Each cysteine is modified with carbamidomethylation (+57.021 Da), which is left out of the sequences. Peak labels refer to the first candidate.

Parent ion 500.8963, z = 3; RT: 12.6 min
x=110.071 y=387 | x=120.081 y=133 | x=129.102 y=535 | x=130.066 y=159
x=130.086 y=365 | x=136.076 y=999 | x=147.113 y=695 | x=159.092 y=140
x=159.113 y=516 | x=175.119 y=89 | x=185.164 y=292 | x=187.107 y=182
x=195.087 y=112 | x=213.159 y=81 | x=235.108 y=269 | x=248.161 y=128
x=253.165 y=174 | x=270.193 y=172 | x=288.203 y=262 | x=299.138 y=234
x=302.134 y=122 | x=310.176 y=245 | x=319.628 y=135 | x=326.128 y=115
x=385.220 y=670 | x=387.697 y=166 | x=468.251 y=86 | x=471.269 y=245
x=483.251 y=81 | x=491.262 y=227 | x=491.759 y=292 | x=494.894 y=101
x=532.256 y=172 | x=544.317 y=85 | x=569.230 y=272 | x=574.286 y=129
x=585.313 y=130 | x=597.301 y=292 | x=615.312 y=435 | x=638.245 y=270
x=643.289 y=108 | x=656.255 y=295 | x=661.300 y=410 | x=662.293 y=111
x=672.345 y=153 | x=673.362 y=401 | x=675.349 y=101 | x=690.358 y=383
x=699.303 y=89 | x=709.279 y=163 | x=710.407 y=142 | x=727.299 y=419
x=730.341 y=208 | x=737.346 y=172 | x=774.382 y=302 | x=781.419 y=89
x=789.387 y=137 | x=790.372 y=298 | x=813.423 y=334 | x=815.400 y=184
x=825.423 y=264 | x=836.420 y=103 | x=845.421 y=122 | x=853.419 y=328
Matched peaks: 147.113 y(1), 385.220 y(3), 129.102 y(1)-H2O, 727.299 b(7), 661.300 y(5), 110.071 imm(H), 130.086 y(1)-NH3, 774.382 y(6), 656.255 b(6), 597.301 y(5)-CH4SO, 569.230 b(5), 638.245 b(6)-H2O, 532.256 y(4), 387.697 y(6) 2+, 159.092 imm(W), 319.628 b(6)-H2O 2+, 248.161 y(2), 845.421 y(7), 326.128 b(3), 195.087 b(2), 643.289 y(5)-H2O, 494.894 p-H2O 3+, 781.419 y(7)-CH4SO, 699.303 a(7)
Call: HGMWGSALEM[Oxidation]HTK (confidence 0.99)
Mods: oxidation on M10
Theoretical neutral mass: 1499.6650 Da
Error: +1.4 ppm
Intensity explained: 41%
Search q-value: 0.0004
Order taken from the database: H1-G2, W4-G5

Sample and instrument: In terms of species, the sample is from Scophthalmus maximus. Proteolytic enzyme: trypsin. Peptides were fragmented with HCD and the spectra were recorded on Q Exactive HF.